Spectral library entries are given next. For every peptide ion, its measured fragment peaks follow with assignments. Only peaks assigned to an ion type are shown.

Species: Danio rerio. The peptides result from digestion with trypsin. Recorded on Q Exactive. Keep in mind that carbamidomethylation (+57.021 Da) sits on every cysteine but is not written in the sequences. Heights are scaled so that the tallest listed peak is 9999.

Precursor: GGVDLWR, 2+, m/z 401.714
mz = 72.081 i = 9999 assignment = imm. V
mz = 86.097 i = 5986 assignment = imm. L/I
mz = 87.056 i = 470 assignment = a2
mz = 115.050 i = 313 assignment = b2
mz = 129.102 i = 1514 assignment = int. GV-CO
mz = 157.097 i = 252 assignment = int. GV
mz = 159.092 i = 496 assignment = imm. W
mz = 175.119 i = 1224 assignment = y1
mz = 214.117 i = 226 assignment = b3
mz = 215.102 i = 244 assignment = int. VD
mz = 344.173 i = 352 assignment = y2-NH3
mz = 361.198 i = 611 assignment = y2
mz = 474.281 i = 1182 assignment = y3
mz = 589.308 i = 1449 assignment = y4
Confidence in the match: high

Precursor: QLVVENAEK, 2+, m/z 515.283
mz = 72.081 i = 9999 assignment = imm. V
mz = 84.045 i = 2154 assignment = imm. E-H2O
mz = 84.081 i = 1839 assignment = imm. K-NH3
mz = 86.097 i = 7118 assignment = imm. L/I
mz = 87.055 i = 900 assignment = imm. N
mz = 101.071 i = 1407 assignment = a1
mz = 102.055 i = 1349 assignment = imm. E
mz = 129.102 i = 3276 assignment = y1-H2O
mz = 130.086 i = 1411 assignment = y1-NH3
mz = 147.112 i = 1673 assignment = y1
mz = 214.154 i = 1337 assignment = a2
mz = 224.138 i = 839 assignment = b2-H2O
mz = 242.149 i = 627 assignment = b2
mz = 258.145 i = 517 assignment = y2-H2O
mz = 590.273 i = 978 assignment = y5
mz = 689.343 i = 1123 assignment = y6
mz = 788.414 i = 911 assignment = y7
Confidence in the match: very high